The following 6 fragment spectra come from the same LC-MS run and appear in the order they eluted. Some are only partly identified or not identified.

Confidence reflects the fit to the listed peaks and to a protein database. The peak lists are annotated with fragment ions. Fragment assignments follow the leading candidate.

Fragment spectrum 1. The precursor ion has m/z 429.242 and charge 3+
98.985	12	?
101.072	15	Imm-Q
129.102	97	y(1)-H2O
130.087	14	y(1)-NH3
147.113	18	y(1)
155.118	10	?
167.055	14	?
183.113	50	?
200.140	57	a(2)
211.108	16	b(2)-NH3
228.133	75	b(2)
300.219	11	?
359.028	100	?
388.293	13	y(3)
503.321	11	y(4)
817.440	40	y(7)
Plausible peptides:
1. LNLQDQADLKK (near certain)
Modified residues: none | Calculated mass: 1284.7038 Da

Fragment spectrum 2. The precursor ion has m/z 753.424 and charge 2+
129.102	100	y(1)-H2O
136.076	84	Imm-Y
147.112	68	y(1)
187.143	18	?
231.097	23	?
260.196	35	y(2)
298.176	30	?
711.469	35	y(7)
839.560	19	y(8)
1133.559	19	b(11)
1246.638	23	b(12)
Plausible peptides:
1. AAYDM(ox)VKPAVAIIK (very likely)
Modified residues: oxidation on M5 | Calculated mass: 1504.8323 Da

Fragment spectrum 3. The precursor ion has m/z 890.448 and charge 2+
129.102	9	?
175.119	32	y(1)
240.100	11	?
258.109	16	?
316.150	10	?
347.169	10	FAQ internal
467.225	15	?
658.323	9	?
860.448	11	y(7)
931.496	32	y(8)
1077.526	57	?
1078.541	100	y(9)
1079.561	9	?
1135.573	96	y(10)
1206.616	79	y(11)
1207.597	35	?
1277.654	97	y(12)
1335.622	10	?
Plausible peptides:
1. AGSTSVAAGFAQSDELIR (very likely)
Modified residues: none | Calculated mass: 1778.8799 Da | From protein: DNA starvation/stationary phase protection protein (NMQ05_09340, A0ACD4B1F5)

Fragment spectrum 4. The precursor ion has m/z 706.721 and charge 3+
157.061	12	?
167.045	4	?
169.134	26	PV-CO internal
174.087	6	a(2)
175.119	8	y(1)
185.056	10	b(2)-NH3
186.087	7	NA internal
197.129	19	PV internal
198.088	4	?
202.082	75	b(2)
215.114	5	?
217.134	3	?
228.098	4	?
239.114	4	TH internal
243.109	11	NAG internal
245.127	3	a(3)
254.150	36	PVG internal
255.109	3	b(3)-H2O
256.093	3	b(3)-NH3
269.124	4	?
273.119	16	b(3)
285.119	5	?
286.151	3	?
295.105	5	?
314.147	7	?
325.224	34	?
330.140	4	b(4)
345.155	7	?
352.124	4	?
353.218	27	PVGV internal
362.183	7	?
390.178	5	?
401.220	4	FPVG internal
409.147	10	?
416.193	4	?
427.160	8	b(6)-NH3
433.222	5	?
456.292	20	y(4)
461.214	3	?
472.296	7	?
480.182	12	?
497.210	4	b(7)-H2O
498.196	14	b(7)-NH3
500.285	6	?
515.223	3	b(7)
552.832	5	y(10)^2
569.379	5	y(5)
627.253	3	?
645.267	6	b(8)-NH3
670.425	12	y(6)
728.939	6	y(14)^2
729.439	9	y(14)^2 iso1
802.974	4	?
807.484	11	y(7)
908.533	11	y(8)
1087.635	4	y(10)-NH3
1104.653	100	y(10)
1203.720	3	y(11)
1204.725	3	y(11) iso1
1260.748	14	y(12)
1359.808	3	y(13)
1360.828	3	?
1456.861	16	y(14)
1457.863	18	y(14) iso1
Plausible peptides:
1. SNAGGGAFPVGVPVTHTIPALR (near certain)
Modified residues: none | Calculated mass: 2117.1382 Da

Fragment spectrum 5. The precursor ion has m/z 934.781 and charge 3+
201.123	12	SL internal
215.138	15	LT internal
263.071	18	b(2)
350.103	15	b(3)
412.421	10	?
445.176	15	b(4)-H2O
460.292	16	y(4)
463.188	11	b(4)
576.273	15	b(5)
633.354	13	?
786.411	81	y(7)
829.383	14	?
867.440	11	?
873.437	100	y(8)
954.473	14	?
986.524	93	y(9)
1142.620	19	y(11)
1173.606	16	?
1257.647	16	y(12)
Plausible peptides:
1. M(ox)DSLLTSTYSSETLDGVLSPNDTLAR (toss-up)
2. M(ox)DSILTSTYSSETLDGVLSPNDTLAR (toss-up)

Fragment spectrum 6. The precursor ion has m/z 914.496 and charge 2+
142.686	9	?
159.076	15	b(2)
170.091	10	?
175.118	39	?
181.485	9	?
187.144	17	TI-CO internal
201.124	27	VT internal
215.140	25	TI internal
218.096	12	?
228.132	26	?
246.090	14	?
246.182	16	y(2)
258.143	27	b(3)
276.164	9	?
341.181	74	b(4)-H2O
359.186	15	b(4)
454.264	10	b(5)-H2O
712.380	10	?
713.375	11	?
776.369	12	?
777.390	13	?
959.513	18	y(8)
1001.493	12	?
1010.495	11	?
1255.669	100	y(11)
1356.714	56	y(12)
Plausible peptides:
1. SAVTITPAQWDALLDVK (very likely)
Modified residues: none | Calculated mass: 1826.9778 Da

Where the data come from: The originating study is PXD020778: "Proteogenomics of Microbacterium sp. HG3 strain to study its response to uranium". Organism: Microbacterium sp. Sample details: strain: HG3. Digestion was done with trypsin. The experiment used Q Exactive HF as its mass spectrometer.